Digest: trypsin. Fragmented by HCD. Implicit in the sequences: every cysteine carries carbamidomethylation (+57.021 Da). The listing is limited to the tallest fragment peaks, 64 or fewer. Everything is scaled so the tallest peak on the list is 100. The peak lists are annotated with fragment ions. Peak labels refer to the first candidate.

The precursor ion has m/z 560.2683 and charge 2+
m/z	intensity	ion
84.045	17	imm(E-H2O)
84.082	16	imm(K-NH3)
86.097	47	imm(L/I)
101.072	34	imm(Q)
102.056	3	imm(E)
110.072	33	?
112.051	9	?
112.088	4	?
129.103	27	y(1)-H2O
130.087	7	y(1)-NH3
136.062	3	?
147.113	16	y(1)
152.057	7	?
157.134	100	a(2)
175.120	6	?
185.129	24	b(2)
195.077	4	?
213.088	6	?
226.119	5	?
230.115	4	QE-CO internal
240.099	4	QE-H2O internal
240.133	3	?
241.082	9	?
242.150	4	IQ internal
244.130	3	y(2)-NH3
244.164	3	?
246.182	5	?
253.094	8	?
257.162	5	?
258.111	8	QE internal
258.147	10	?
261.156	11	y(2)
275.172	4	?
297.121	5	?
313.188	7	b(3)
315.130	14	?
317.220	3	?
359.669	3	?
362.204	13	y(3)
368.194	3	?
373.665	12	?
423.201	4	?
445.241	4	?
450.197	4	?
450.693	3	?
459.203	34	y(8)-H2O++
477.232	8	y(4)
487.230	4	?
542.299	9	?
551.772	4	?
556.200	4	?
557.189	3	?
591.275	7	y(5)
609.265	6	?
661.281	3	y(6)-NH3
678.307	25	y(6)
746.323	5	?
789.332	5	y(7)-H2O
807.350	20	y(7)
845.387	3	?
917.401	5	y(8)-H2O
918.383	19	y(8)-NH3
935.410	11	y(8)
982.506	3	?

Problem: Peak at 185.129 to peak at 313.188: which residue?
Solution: The two peaks differ by 128.059; this matches glutamine (Q), residue mass 128.059.

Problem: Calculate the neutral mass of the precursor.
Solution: First m/z − 1.00728, then × 2: 1118.522 Da.

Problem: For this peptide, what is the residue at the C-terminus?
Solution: Lysine (K).

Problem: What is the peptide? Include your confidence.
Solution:
* AIQESNDTNK [very strong]

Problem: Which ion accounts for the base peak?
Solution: m/z 157.134 is assigned as a(2), that is, the first 2 residues (AI), charge 1+, minus CO.

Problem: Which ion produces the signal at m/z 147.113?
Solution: The signal at m/z 147.113 corresponds to y(1), namely the last residue (K), charge 1+.